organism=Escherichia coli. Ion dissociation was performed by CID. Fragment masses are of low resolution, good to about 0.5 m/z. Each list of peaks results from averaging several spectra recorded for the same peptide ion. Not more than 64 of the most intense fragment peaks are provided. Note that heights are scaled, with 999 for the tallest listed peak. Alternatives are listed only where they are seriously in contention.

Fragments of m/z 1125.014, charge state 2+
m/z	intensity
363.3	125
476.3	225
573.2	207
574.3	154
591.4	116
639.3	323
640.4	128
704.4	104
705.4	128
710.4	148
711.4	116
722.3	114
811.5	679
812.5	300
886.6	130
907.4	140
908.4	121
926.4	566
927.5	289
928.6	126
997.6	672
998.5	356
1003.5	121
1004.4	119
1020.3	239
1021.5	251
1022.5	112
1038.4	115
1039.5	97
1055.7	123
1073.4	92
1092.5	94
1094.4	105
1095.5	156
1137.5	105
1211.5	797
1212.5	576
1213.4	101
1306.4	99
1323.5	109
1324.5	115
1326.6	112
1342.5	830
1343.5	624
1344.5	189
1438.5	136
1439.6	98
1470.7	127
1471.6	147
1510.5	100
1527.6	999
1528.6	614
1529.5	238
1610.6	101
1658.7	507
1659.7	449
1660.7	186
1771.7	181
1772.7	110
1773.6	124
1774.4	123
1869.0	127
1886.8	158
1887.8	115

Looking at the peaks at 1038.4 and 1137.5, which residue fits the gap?
The gap comes to 99.1. The residue that fits is valine (V), residue mass 99.1.

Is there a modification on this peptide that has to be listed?
No modification to report.

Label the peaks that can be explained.
1527.6: y14; 1342.5: y12; 1211.5: y11; 811.5: y7; 997.6: y9; 1343.5: y12 13C; 1528.6: y14 13C; 1212.5: y11 13C; 926.4: y8; 1658.7: y15; 1659.7: y15 13C; 998.5: y9 13C; 639.3: y5; 812.5: y7 13C; 927.5: y8 13C; 1021.5: b9-NH3; 1020.3: b9-H2O; 476.3: y4; 573.2: b5-H2O; 1771.7: y16; 1886.8: b17; 1095.5: y10-NH3; 710.4: y6; 907.4: b8; 1438.5: b13; 886.6: y16++; 640.4: y5 13C; 705.4: b6-NH3; 1470.7: y13; 363.3: y3; 1003.5: y18++; 591.4: b5; 1038.4: b9; 1324.5: y12-H2O; 1887.8: b17 13C; 722.3: b6; 1022.5: b9-NH3 13C; 1772.7: y16 13C; 1323.5: b12; 1094.4: y10-H2O; 1137.5: b10; 704.4: b6-H2O; 1610.6: b15; 1306.4: b12-NH3; 1439.6: b13 13C

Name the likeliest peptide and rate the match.
ENAYLMGQMVDADTAYITSR, probability 99%

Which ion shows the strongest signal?
What appears at m/z 1527.6 is y14, namely the last 14 residues (GQMVDADTAYITSR), charge 1+.